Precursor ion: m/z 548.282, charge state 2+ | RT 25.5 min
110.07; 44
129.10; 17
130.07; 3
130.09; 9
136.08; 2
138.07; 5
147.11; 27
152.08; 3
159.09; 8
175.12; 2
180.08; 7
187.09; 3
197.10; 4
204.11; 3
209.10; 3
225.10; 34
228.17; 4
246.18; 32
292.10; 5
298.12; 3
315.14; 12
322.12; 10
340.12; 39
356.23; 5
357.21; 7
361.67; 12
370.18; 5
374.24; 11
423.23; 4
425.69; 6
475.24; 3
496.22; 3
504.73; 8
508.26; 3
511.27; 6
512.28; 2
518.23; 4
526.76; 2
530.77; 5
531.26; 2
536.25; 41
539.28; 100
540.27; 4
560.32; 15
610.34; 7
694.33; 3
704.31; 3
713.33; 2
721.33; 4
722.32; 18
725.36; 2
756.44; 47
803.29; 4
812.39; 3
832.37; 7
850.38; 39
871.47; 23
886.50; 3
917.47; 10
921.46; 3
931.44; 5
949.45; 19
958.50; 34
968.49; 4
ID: HSDPVWQVK (0.99)
Modifications: none
Monoisotopic mass: 1094.5509 Da
Intensity explained: 85%
Backbone bonds with an ion: 7 of 8
Fragment ions: {"imm. H": 110.07, "y1-H2O+": 129.10, "y1-NH3+": 130.09, "y1+": 147.11, "imm. W": 159.09, "a2+": 197.10, "b2+": 225.10, "y2-H2O+": 228.17, "y2+": 246.18, "internal-WQ": 315.14, "b3-H2O+": 322.12, "b3+": 340.12, "y3-H2O+": 356.23, "y3-NH3+": 357.21, "b6++": 361.67, "y3+": 374.24, "b7++": 425.69, "internal-PVWQ": 511.27, "b5-H2O+": 518.23, "b5+": 536.25, "parent-H2O++": 539.28, "y4+": 560.32, "internal-PVWQV": 610.34, "a6+": 694.33, "b6-H2O+": 704.31, "b6+": 722.32, "y6+": 756.44, "b7-H2O+": 832.37, "b7+": 850.38, "y7+": 871.47, "a8+": 921.46, "b8-H2O+": 931.44, "b8+": 949.45, "y8+": 958.50}

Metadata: The sample: run type: standard. Fragmentation = HCD. Source: synthetic peptides.